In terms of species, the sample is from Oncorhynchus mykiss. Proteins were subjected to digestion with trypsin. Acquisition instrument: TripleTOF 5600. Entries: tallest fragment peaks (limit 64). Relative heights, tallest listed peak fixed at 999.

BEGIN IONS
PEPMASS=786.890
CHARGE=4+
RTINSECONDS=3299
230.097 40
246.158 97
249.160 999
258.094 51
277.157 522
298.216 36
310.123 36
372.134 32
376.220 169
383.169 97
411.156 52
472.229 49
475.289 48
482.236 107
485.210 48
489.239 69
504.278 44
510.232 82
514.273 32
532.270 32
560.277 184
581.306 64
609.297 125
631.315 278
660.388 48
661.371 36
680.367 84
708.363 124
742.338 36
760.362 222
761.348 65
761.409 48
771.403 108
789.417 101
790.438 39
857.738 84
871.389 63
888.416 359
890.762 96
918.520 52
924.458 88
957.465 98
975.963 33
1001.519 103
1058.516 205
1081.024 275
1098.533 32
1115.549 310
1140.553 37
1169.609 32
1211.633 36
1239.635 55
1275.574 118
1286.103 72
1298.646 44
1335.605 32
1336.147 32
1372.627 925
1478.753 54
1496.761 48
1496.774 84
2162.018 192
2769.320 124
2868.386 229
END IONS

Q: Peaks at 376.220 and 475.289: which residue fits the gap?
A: The spacing comes out at 99.069. That corresponds to valine (V), residue mass 99.068.

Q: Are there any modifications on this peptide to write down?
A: Yes. To report: carbamidomethylation on C18.

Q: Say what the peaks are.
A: y2 +AR = 246.158 | y4 +NE = 489.239 | y5 +A = 560.277 | y6 +A = 631.315 | y7 +E = 760.362 | y8 +Q = 888.416 | y9 +I = 1001.519 | y10 +G = 1058.516 | y11 +G = 1115.549 | y12 +C[Carbamidomethyl] = 1275.574 | y13 +P = 1372.627 | y18++ = 975.963 | y20++ +PL = 1081.024 | y24++ = 1286.103 | y24+++ = 857.738 | y25+++ +V = 890.762 | y26 +V = 2769.320 | y27 +V = 2868.386 | b2 +YI = 277.157 | b3 +V = 376.220 | b4 +V = 475.289 | b7 +VTD = 790.438 | y7-H2O = 742.338 | y8-NH3 = 871.389 | y11-NH3 = 1098.533 | y21-H2O++ = 1140.553 | a2 = 249.160 | int PC[Carbamidomethyl]-CO = 230.097 | int PC[Carbamidomethyl] = 258.094 | int PC[Carbamidomethyl]GG = 372.134

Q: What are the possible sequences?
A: YIVVVTDGHPLTGYKEPC[Carbamidomethyl]GGIQEAANEAR
Certainty: secure, 99%